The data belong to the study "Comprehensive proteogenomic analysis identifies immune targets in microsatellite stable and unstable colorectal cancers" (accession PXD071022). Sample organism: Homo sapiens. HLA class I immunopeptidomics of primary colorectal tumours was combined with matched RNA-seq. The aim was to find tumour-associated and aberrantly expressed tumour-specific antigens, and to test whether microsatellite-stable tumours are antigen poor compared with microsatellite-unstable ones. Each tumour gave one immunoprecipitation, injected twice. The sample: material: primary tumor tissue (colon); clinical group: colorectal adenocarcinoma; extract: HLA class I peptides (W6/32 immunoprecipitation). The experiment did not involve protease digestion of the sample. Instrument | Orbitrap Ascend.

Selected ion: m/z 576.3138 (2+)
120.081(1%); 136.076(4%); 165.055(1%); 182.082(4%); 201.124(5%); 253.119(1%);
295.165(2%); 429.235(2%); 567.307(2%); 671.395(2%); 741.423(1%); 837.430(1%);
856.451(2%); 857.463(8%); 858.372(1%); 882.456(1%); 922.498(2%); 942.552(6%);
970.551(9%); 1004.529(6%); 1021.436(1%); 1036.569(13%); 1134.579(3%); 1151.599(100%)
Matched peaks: 136.076 immonium Y | 182.082 y_1 | 295.165 y_2 | 429.235 b_7(2+) | 567.307 precursor-H2O(2+) | 671.395 b_5 | 857.463 b_7 | 942.552 a_8 | 970.551 b_8
Peptide call: SKRIWGELY (90%)
Modified residues: none; Molecular formula: C54H82N14O14; Theoretical neutral mass: 1150.6135 Da; Share of listed intensity explained: 21%; Species: Homo sapiens; Precursor neutral mass: 1150.613 Da; Residues whose order the peaks leave open: S1-W5, G6-E7